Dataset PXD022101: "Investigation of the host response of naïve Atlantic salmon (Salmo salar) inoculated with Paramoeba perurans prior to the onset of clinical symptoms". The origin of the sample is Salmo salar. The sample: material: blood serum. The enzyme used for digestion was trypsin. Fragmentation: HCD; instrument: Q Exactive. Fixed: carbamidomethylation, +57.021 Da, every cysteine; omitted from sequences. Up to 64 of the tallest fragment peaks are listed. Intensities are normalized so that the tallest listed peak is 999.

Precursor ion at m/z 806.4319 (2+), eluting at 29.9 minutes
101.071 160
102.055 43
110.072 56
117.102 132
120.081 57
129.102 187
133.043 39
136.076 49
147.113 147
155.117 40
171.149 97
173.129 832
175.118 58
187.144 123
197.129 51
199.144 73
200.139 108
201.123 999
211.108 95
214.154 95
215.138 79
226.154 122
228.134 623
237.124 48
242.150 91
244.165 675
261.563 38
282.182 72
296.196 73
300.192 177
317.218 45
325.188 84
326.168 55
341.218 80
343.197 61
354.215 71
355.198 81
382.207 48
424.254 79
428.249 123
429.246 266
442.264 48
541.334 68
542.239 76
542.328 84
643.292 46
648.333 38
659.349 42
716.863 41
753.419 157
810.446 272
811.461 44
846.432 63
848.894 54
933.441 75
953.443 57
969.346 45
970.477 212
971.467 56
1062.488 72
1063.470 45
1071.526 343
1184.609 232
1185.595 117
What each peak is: y1 147.113, y2 244.165, y4 429.246, y5 542.328, y7 753.419, y8 810.446, y9 970.477, y10 1071.526, y11 1184.609, b2 201.123, b3 300.192, b4 428.249, b5 541.334, y1-H2O 129.102, y2-H2O 226.154, y3-H2O 354.215, y3-NH3 355.198, y9-NH3 953.443, b3-H2O 282.182, a2 173.129, internal VV-CO 171.149, internal LT-CO 187.144, internal LT-H2O 197.129, internal VV 199.144, internal VQ-CO 200.139, internal QL-CO 214.154, internal LT 215.138, internal VQ 228.134, internal QL 242.150, internal PNI 325.188, internal VQL 341.218, internal QLT 343.197, internal GPNI 382.207, internal VQLT 442.264, Q immonium 101.071, C(cam) immonium 133.043
Proposed peptide: TVVQLTCGPNIGQPK
Confidence in the match: secure, 99%
Close rivals: -
Mods: only the fixed ones | Calculated mass: 1610.8450 Da | Share of listed intensity explained: 81% | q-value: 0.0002 | Order not fixed by the main ion series: T1-V2, P9-N10, G12-Q13